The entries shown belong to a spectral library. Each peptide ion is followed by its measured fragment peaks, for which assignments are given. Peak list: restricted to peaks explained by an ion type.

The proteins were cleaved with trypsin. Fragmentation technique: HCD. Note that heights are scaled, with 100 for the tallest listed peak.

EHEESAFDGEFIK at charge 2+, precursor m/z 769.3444
110.07(100) [immonium H] | 120.08(45) [immonium F] | 129.10(65) [y1-18] | 130.09(35) [y1-17]
147.11(67) [y1] | 249.10(67) [b2-18] | 260.20(13) [y2] | 267.11(53) [b2]
378.14(19) [b3-18] | 396.15(21) [b3] | 593.34(17) [y5] | 1013.50(16) [y9]
1142.54(15) [y10] | 1271.59(21) [y11]
Estimated confidence: 99%